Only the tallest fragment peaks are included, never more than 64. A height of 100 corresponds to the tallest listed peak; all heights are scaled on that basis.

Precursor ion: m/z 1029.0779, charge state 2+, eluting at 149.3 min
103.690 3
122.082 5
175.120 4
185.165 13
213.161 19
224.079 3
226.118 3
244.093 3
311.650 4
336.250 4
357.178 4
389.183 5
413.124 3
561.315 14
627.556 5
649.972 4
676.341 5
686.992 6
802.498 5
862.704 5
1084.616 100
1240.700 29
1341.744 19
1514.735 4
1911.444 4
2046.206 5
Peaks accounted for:
y1 +R: 175.120
y5: 561.315
y6 +D: 676.341
y10: 1084.616
y12 +GV: 1240.700
y13 +T: 1341.744
b2 +VI: 213.161
a2: 185.165
internal-QD: 244.093
internal-LQD: 357.178
What it could be:
1. VILQDFTGVPLVVDLAAMR (good)
PTMs: none
Formula: C94H157N23O26S
Monoisotopic mass: 2056.1391 Da
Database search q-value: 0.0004

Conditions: Sample organism: Paramecium tetraurelia. The study examines the role of the Spt4-Spt5 elongation complex in germline non-coding transcription during meiosis in Paramecium tetraurelia. Cells expressing 3xFLAG-tagged Spt4mB or Spt5m, and control cells, were harvested at the start of the sexual cycle, and anti-FLAG pull-downs were analysed by mass spectrometry to identify interacting proteins. Experimental condition: material: whole-cell extract; time: beginning of sexual cycle (meiosis); medium: WGP medium, then starved; extract: anti-FLAG immunoprecipitate. Protein cleavage by trypsin. What were the spectra measured on? Q Exactive.